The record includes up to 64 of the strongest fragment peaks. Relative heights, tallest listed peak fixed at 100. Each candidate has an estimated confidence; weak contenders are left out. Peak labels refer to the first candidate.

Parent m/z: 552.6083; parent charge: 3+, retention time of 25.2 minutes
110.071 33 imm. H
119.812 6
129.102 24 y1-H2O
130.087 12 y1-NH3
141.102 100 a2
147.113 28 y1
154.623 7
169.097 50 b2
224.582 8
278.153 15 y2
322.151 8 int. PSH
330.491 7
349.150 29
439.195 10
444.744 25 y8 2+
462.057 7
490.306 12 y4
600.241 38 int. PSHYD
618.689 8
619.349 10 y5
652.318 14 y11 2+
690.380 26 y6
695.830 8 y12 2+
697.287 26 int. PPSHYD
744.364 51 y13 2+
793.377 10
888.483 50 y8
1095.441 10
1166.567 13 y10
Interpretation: APPSHYDPTAEVLMK
Certainty: confident
Chemical formula: C74H114N18O23S
Calculated monoisotopic mass: 1654.8025 Da
Precursor error: +0.3 ppm
Explained intensity: 84%
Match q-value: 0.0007
Protein match: Zasp-like motif domain-containing protein (ANN_14984, A0ABQ8SYF6)
Residues: 68-82
Taxon: Periplaneta americana
Neutral mass: 1654.803 Da
Residues the ladder does not order: A1-P2, Y6-D7, P8-T9, V12-L13

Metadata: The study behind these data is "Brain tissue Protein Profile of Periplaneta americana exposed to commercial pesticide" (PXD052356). The sample material stems from Periplaneta americana. Protease: trypsin. Instrument: Q Exactive, HCD.